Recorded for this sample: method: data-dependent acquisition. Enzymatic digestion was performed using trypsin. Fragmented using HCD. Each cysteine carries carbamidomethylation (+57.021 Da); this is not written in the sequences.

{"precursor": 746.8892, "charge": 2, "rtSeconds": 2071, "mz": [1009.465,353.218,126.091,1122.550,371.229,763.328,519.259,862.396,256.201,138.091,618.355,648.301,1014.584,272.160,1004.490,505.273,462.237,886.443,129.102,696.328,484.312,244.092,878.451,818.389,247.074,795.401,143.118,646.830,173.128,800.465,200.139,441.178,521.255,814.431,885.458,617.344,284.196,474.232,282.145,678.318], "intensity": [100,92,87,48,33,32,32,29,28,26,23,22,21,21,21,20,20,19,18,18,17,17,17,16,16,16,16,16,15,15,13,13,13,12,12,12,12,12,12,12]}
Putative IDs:
* VTK[Acetyl]IFVDEGPSMK (confidence 90%)
Molecular formula: C67H109N15O21S
Share of listed intensity explained: 64%
Backbone bonds with an ion: 8 of 12
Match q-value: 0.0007
Precursor neutral mass: 1491.764 Da
Annotated peaks: imm K(ac)-NH3 (126.091); y(1)-H2O (129.102); imm K(ac) (143.118); a(2) (173.128); internal K[Acetyl]I-CO (256.201); internal TK[Acetyl] (272.160); internal K[Acetyl]I (284.196); b(3)-H2O (353.218); b(3) (371.229); y(4) (462.237); b(4) (484.312); y(5) (519.259); y(11)(2+) (646.830); y(6) (648.301); y(7) (763.328); y(8) (862.396); y(9) (1009.465); y(10) (1122.550)